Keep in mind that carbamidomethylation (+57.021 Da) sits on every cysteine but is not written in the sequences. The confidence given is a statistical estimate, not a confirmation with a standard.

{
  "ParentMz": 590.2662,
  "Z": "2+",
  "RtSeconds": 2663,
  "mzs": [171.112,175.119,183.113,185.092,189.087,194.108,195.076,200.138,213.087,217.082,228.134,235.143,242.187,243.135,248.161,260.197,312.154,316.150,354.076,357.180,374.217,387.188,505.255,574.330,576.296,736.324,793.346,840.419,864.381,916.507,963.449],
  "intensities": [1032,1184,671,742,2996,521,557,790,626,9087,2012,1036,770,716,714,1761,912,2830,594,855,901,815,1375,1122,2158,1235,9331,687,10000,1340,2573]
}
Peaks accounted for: y1 at 175.119 | y4 at 374.217 | y5 at 505.255 | y6 at 576.296 | y7 at 736.324 | y8 at 793.346 | y9 at 864.381 | y10 at 963.449 | b2 at 217.082 | b3 at 316.150 | b4 at 387.188 | a2 at 189.087 | int VA at 171.112 | int VAG at 228.134 | int EVAG at 357.180
Top hit: SEVAGCAMAGAR
Estimated confidence: 99%
Lower-ranked matches: none in contention
Modified residues: only the fixed ones | Calculated mass: 1178.5172 Da | Share of listed intensity explained: 78% | Bonds covered: 8 of 11 | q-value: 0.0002 | Protein match: Ferredoxin oxidoreductase alpha subunit (forA1, O67254) | Organism: Aquifex aeolicus | Precursor neutral mass: 1178.518 Da | Termini: one end was not made by the enzyme

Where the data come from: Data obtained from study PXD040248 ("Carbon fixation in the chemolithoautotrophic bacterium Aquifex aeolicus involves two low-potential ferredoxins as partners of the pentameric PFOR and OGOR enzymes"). organism=Aquifex aeolicus. Conditions of this sample: strain: VF5; material: cells; medium: SME mineral medium with thiosulfate under H2/CO2; time: late exponential phase; extract: total protein extract (5% SDS), S-Trap digestion. The proteins underwent trypsin digestion. The spectra come from Q Exactive, and fragmentation was by HCD.